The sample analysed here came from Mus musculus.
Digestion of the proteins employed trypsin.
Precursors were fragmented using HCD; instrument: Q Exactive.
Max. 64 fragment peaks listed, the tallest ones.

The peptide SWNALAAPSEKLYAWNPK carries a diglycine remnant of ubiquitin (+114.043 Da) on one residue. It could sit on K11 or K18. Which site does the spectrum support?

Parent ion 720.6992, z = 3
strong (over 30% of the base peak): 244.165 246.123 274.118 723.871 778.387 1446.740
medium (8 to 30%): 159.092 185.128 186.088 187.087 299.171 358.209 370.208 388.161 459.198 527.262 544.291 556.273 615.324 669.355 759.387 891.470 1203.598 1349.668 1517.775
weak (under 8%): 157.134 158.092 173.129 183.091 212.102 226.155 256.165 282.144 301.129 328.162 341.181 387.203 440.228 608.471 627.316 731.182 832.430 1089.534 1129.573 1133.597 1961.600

The modified residue is K11: SWNALAAPSEK(+114.04)LYAWNPK. ion(s): y2 at 244.165, y5 at 615.324 and y6 at 778.387 | fits: K11 | does not fit: K18.

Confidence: near certain, 99%
Assignments:
157.134,int AL-CO
158.092,int NA-CO
159.092,immonium W
185.128,int AL
186.088,int NA
212.102,int NP
226.155,y2-H2O
244.165,y2
246.123,a2
256.165,int ALA
274.118,b2
299.171,int NAL
301.129,int WN
341.181,y3-NH3
358.209,y3
370.208,int NALA
388.161,b3
459.198,b4
527.262,y4-NH3
544.291,y4
556.273,int PSEK(+114.04)
615.324,y5
669.355,int PSEK(+114.04)L
723.871,y11(2+)
759.387,y12(2+)
778.387,y6
891.470,y7
1446.740,y11
1517.775,y12